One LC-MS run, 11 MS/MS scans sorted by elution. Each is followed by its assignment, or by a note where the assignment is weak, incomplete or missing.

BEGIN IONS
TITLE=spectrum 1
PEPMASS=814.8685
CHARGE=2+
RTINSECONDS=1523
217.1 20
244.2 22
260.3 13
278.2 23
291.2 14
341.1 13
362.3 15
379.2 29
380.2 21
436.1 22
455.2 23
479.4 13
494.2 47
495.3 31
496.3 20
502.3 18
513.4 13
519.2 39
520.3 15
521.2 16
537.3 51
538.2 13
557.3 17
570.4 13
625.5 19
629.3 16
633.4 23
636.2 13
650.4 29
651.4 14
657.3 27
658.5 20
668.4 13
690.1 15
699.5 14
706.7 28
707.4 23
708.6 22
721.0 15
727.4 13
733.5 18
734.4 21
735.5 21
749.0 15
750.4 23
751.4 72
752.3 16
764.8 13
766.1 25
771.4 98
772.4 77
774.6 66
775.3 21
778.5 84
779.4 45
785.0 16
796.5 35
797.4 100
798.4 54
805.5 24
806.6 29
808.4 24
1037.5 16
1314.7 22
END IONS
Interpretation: TDFDLTQHQN(deam)HSGK
Conf.: very weak, 20%
Competing matches: TDFDLTQHQ(deam)NHSGK, very weak, 20%; something else, weak, 60%
The site of the modification is ambiguous.
Assigned peaks under the best match: [(217.1, "b2"), (291.2, "y3"), (519.2, "y9++"), (633.4, "y11++"), (808.4, "y7"), (1037.5, "y9")]

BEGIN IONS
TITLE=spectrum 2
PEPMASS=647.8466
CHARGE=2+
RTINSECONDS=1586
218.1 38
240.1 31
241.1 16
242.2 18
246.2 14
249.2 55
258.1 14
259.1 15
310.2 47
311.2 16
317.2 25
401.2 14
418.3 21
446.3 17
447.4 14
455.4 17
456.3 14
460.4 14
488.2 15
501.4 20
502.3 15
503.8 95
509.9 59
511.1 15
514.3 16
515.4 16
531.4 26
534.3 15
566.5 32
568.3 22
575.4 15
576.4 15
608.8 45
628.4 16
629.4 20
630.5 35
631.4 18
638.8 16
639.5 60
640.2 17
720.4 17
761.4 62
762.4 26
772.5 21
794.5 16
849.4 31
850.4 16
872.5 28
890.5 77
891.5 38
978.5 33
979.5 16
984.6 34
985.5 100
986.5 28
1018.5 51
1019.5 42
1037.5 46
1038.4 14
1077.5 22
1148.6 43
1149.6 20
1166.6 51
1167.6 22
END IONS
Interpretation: YLKEN(deam)DIATVK
Conf.: strong, 95%
PTMs: deamidation on N5; Precursor error: -2.3 ppm
Assigned peaks: [(246.2, "y2"), (249.2, "a2"), (259.1, "b2-H2O"), (401.2, "y4-NH3"), (418.3, "y4"), (509.9, "y9++"), (514.3, "y5-NH3"), (531.4, "y5"), (534.3, "b4"), (566.5, "y10++"), (628.4, "y6-H2O"), (629.4, "y6-NH3"), (638.8, "precursor-H2O++"), (761.4, "y7"), (762.4, "y7 M+1"), (872.5, "y8-H2O"), (890.5, "y8"), (891.5, "y8 M+1"), (1018.5, "y9"), (1019.5, "y9 M+1"), (1148.6, "b10"), (1149.6, "b10 M+1")]

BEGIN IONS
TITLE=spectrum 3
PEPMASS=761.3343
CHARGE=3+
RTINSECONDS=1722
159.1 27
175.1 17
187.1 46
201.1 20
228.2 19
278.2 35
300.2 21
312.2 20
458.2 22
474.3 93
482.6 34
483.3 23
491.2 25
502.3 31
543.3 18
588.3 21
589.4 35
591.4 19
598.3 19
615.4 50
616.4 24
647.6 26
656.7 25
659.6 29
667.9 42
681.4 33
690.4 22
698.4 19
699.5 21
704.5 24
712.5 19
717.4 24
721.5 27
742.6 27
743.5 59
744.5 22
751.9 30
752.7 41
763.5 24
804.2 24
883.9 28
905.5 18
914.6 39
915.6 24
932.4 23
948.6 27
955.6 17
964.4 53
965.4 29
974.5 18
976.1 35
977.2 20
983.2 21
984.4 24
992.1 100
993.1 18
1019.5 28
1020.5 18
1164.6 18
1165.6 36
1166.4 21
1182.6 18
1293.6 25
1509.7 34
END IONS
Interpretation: DAISESDRNN(deam)QSPYDDPVMK
Conf.: weak, 45%
Competing matches: DAISESDRN(deam)NQSPYDDPVMK, weak, 40%; DAISESDRNNQ(deam)SPYDDPVMK, very weak, 15%
The site of the modification is ambiguous.
Assigned peaks under the best match: [(159.1, "a2"), (187.1, "b2"), (278.2, "y2"), (300.2, "b3"), (474.3, "y4"), (543.3, "b10-H2O++"), (589.4, "y5"), (647.6, "y11++"), (699.5, "b13-H2O++ or y18+++"), (704.5, "y6"), (883.9, "y15++"), (948.6, "y16++"), (964.4, "y8"), (965.4, "y8 M+1"), (983.2, "y17-H2O++"), (992.1, "y17++")]

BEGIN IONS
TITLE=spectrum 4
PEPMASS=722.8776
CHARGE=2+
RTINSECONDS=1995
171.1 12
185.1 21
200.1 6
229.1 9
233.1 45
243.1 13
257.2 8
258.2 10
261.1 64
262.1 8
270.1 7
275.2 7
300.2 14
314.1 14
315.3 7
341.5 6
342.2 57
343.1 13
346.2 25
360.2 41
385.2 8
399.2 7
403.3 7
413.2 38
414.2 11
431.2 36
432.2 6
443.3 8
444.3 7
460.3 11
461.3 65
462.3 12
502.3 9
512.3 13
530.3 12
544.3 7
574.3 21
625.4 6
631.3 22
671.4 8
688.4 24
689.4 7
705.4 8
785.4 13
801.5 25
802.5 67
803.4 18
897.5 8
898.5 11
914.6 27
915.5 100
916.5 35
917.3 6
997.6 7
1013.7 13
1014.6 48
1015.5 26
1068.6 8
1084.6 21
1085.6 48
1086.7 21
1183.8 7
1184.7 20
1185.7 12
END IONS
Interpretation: EMVAVLNNIN(deam)AQK
Conf.: very strong, 98%
PTMs: deamidation on N10; Precursor error: +1.0 ppm
Assigned peaks: [(233.1, "a2"), (243.1, "b2-H2O"), (257.2, "y2-H2O"), (258.2, "y2-NH3"), (261.1, "b2"), (275.2, "y2"), (342.2, "b3-H2O"), (346.2, "y3"), (360.2, "b3"), (403.3, "a4"), (413.2, "b4-H2O"), (414.2, "b4-H2O M+1"), (431.2, "b4"), (432.2, "b4 M+1"), (443.3, "y4-H2O"), (461.3, "y4"), (462.3, "y4 M+1"), (502.3, "a5"), (512.3, "b5-H2O"), (530.3, "b5"), (574.3, "y5"), (625.4, "b6-H2O"), (671.4, "y6-NH3"), (688.4, "y6"), (689.4, "y6 M+1"), (785.4, "y7-NH3"), (802.5, "y7"), (803.4, "y7 M+1"), (897.5, "y8-H2O"), (898.5, "y8-NH3"), (915.5, "y8"), (916.5, "y8 M+1"), (997.6, "y9-NH3"), (1014.6, "y9"), (1015.5, "y9 M+1"), (1068.6, "y10-NH3"), (1085.6, "y10"), (1086.7, "y10 M+1"), (1184.7, "y11"), (1185.7, "y11 M+1")]

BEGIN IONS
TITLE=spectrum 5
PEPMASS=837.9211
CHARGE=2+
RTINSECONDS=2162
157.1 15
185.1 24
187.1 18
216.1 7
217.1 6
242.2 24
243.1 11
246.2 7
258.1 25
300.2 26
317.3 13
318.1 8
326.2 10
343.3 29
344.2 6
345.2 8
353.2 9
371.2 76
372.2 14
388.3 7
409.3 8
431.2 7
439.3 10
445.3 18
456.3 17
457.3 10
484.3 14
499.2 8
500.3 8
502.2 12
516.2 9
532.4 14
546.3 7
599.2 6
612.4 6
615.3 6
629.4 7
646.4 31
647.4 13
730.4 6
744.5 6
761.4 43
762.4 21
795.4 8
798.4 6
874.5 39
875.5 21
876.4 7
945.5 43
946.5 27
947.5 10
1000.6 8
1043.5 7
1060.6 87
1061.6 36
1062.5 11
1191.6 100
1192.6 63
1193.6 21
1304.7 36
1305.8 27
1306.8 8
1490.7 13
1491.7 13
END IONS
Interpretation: LAGEIMDALN(deam)NSGAAVK
Conf.: moderate, 70%
Competing matches: LAGEIMDALNN(deam)SGAAVK, very weak, 30%
The site of the modification is ambiguous.
Assigned peaks under the best match: [(157.1, "a2"), (185.1, "b2"), (242.2, "b3"), (246.2, "y2"), (300.2, "y3-NH3"), (317.3, "y3"), (343.3, "a4"), (353.2, "b4-H2O"), (371.2, "b4"), (372.2, "b4 M+1"), (388.3, "y4"), (445.3, "y5"), (456.3, "a5"), (484.3, "b5"), (532.4, "y6"), (615.3, "b6"), (629.4, "y7-NH3"), (646.4, "y7"), (647.4, "y7 M+1"), (730.4, "b7"), (744.5, "y8-NH3"), (761.4, "y8"), (762.4, "y8 M+1"), (874.5, "y9"), (875.5, "y9 M+1"), (945.5, "y10"), (946.5, "y10 M+1"), (1043.5, "y11-NH3"), (1060.6, "y11"), (1061.6, "y11 M+1"), (1191.6, "y12"), (1192.6, "y12 M+1"), (1304.7, "y13"), (1305.8, "y13 M+1"), (1490.7, "y15"), (1491.7, "y15 M+1")]

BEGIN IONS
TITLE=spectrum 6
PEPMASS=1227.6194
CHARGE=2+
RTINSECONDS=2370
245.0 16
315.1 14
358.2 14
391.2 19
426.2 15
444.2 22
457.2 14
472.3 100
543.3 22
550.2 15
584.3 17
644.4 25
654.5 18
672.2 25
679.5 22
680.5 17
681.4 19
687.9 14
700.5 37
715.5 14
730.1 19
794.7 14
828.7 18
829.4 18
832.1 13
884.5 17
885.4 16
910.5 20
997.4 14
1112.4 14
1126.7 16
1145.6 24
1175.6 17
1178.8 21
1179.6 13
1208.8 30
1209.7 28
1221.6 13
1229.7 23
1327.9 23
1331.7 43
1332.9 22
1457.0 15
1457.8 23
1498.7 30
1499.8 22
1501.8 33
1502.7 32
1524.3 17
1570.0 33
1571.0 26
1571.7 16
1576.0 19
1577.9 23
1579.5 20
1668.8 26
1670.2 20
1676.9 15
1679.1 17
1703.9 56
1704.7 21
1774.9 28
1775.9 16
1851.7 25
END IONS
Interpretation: AFFSNIASN(deam)GIGEGASTITQQLAR
Conf.: weak, 60%
Competing matches: something else, weak, 40%
Assigned peaks: [(550.2, "b5-NH3"), (829.4, "y7"), (1145.6, "y11"), (1331.7, "y13"), (1332.9, "y13 M+1"), (1501.8, "y15"), (1502.7, "y15 M+1"), (1703.9, "y17"), (1704.7, "y17 M+1"), (1774.9, "y18"), (1775.9, "y18 M+1")]

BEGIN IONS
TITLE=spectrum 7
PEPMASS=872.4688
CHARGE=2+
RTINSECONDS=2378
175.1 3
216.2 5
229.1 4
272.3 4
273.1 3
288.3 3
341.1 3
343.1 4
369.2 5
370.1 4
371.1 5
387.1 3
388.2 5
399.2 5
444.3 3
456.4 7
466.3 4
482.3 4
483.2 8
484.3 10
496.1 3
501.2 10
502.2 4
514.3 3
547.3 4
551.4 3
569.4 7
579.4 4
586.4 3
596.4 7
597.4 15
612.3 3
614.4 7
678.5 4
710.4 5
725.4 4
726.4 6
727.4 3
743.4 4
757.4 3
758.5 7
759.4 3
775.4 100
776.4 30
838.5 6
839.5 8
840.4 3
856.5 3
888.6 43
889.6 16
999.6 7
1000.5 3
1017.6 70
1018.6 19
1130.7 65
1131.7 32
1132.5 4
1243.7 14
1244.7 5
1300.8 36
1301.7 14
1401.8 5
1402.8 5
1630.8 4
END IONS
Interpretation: IN(deam)NTGLLEIPMGTTLR
Conf.: very strong, 98%
PTMs: deamidation on N2; Precursor error: -0.4 ppm
Assigned peaks: [(175.1, "y1"), (229.1, "b2"), (288.3, "y2"), (343.1, "b3"), (444.3, "b4"), (483.2, "b5-H2O"), (484.3, "b5-NH3"), (501.2, "b5"), (502.2, "b5 M+1"), (547.3, "y5"), (586.4, "a6"), (596.4, "b6-H2O"), (597.4, "b6-NH3"), (614.4, "b6"), (678.5, "y6"), (710.4, "b7-NH3"), (757.4, "y7-H2O"), (775.4, "y7"), (776.4, "y7 M+1"), (838.5, "b8-H2O"), (839.5, "b8-NH3"), (840.4, "b8-NH3 M+1"), (856.5, "b8"), (888.6, "y8"), (889.6, "y8 M+1"), (999.6, "y9-H2O"), (1017.6, "y9"), (1018.6, "y9 M+1"), (1130.7, "y10"), (1131.7, "y10 M+1"), (1243.7, "y11"), (1244.7, "y11 M+1"), (1300.8, "y12"), (1301.7, "y12 M+1"), (1401.8, "y13"), (1402.8, "y13 M+1"), (1630.8, "y15")]

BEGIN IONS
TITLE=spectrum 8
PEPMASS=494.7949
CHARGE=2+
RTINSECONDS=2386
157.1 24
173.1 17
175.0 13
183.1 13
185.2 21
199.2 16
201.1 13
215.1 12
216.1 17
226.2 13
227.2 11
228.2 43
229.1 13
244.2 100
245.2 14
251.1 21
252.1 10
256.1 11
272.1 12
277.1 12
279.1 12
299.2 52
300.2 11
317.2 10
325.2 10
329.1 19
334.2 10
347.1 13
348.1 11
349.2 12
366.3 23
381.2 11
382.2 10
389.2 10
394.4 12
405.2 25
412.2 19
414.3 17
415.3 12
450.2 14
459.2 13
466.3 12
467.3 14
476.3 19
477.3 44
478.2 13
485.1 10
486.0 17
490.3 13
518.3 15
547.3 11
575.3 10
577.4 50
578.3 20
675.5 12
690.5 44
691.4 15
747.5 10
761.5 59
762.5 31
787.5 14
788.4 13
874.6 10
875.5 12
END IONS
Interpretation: (carb)-ALAIYGIPK
Conf.: moderate, 80%
Competing matches: something else, very weak, 20%
Assigned peaks: [(226.2, "y2-H2O"), (228.2, "b2"), (244.2, "y2"), (299.2, "b3"), (412.2, "b4"), (414.3, "y4"), (486.0, "precursor-H2O++"), (575.3, "b5"), (577.4, "y5"), (578.3, "y5 M+1"), (690.5, "y6"), (691.4, "y6 M+1"), (761.5, "y7"), (762.5, "y7 M+1"), (874.6, "y8")]

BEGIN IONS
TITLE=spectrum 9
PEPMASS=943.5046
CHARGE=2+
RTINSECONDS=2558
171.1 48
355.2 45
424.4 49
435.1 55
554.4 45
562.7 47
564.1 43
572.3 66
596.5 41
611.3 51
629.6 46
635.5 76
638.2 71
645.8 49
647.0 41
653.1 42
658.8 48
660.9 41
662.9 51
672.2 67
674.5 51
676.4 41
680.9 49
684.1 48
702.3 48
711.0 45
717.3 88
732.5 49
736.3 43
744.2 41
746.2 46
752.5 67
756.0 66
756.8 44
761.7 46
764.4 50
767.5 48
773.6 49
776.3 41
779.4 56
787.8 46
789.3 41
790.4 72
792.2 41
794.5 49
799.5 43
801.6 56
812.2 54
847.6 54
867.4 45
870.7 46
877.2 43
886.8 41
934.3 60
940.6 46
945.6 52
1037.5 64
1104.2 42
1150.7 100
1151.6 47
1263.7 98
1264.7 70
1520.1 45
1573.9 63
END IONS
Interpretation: VVNPNVIIEEFGADTLR
Conf.: weak, 50%
Competing matches: something else, weak, 50%
Assigned peaks: [(171.1, "a2"), (736.3, "b7"), (779.4, "y7"), (934.3, "precursor-H2O++"), (1037.5, "y9"), (1150.7, "y10"), (1151.6, "y10 M+1"), (1263.7, "y11"), (1264.7, "y11 M+1"), (1573.9, "y14")]

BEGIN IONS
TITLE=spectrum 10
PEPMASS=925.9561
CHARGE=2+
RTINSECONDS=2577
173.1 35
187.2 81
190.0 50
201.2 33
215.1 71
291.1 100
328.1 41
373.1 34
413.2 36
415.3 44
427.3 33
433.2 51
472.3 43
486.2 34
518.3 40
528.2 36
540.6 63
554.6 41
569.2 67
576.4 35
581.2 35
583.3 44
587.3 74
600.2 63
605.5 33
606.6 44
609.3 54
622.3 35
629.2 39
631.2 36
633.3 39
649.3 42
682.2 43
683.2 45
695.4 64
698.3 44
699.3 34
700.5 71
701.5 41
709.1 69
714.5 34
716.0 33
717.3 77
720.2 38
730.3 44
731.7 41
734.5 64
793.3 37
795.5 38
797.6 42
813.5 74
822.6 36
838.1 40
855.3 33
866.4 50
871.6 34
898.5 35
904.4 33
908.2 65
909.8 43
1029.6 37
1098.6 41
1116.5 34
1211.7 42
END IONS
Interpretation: TLADADLIDTSLMTVTGN
Conf.: very strong, 99%
PTMs: none; Precursor error: -0.1 ppm; Peptide ends: one end was not made by the enzyme
Assigned peaks: [(187.2, "a2"), (190.0, "y2"), (215.1, "b2"), (291.1, "y3"), (472.3, "b5"), (569.2, "b6-H2O"), (587.3, "b6"), (622.3, "y6"), (700.5, "b7"), (701.5, "b7 M+1"), (795.5, "b8-H2O"), (813.5, "b8"), (1029.6, "b10"), (1116.5, "b11")]

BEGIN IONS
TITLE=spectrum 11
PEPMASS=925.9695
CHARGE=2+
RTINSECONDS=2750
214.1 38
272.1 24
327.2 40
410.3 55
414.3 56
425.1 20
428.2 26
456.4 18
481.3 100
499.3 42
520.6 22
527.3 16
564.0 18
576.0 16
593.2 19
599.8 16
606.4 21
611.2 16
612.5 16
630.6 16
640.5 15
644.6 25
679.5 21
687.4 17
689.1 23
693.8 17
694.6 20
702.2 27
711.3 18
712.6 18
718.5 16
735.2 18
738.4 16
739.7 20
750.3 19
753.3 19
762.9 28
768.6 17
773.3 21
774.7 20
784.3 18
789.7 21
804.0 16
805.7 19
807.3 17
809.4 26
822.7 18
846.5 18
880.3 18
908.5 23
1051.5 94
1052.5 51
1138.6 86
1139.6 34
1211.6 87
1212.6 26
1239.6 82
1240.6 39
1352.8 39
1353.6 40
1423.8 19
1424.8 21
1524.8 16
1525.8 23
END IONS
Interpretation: (carb)-AVITALTSPFYNEEPR
Conf.: strong, 85%
Competing matches: something else, very weak, 15%
PTMs: carbamylation on the N-terminus; Precursor error: +1.8 ppm
Assigned peaks: [(214.1, "b2"), (272.1, "y2"), (327.2, "b3"), (410.3, "b4-H2O"), (428.2, "b4"), (481.3, "b5-H2O"), (499.3, "b5"), (612.5, "b6"), (712.6, "y12++"), (762.9, "y13++"), (807.3, "y6"), (1051.5, "y8"), (1052.5, "y8 M+1"), (1138.6, "y9"), (1139.6, "y9 M+1"), (1239.6, "y10"), (1240.6, "y10 M+1"), (1352.8, "y11"), (1353.6, "y11 M+1"), (1423.8, "y12"), (1524.8, "y13")]

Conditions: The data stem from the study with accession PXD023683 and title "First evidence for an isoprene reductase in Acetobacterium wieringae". The sample: organism: enrichment culture (Acetobacterium wieringae and Comamonas sp.); material: cells; medium: H2/bicarbonate minimal medium; treatment: isoprene; time: 10 days. Digestion was done with trypsin. Acquired on Orbitrap Fusion Lumos with HCD. Fragment tolerance: 0.5 m/z.